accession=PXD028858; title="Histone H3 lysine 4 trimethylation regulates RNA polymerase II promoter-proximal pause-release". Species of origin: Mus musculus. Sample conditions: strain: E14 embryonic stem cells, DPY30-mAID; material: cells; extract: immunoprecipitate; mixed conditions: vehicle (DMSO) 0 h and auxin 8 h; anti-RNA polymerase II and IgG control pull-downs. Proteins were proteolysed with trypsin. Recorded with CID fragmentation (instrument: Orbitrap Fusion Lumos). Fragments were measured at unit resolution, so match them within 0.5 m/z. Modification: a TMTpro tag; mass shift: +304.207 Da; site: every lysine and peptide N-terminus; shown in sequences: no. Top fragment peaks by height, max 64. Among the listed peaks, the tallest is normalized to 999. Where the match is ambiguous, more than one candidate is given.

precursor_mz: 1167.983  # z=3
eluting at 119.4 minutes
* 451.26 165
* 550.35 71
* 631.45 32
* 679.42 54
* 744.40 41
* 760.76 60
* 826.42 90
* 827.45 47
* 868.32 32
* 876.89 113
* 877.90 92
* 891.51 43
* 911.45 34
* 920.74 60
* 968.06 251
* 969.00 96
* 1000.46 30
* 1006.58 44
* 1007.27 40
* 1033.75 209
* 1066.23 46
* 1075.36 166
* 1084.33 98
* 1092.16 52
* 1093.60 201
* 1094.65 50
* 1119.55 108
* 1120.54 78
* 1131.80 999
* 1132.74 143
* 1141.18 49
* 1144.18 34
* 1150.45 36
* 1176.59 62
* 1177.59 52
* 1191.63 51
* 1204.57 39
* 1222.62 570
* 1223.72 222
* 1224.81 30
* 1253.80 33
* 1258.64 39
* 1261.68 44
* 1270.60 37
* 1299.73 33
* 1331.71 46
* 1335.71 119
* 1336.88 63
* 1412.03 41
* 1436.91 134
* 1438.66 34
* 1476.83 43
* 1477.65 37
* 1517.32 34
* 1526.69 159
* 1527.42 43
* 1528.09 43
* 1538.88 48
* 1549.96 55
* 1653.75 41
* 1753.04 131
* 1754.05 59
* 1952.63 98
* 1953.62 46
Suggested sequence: NVLIFDLGGGTFDVSILTIED(-h2o)GIFEVK (85%); alternatively NVLIFDLGGGTFDVSILTIE(-h2o)DGIFEVK (5%)
Positional isomers that this scan does not fully resolve.
Modified residues: dehydration on D21
Cleavages seen: 19 of 26
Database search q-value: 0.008
Measured neutral mass: 3500.927 Da
Assignments, assuming the first: y1+ +K 451.26, y2+ +V 550.35, y3+ +E 679.42, y4+ +F 826.42, y7+ +D(-h2o)GI 1093.60, y8+ +E 1222.62, y9+ +I 1335.71, y10+ +T 1436.91, y11+ +L 1549.96, b3+ +NVL 631.45, b4+ +I 744.40, b5+ +F 891.51, b6+ +D 1006.58, b7+ +L 1119.55, b8+ +G 1176.59, b12+ 1538.88, b13+ +D 1653.75, b14+ +V 1753.04, b14++ 876.89, b17++ +SIL 1033.75, b18++ +T 1084.33, b21++ +IED(-h2o) 1253.80, b25++ 1476.83, b26++ +V 1526.69, y8-H2O+ 1204.57, b15-H2O++ 911.45, b16-H2O++ 968.06, b19-H2O++ 1131.80, b26-H2O++ 1517.32, y7+ 13C 1094.65, b7+ 13C 1120.54, b8+ 13C 1177.59, y8+ 13C 1223.72, y9+ 13C 1336.88, b14+ 13C 1754.05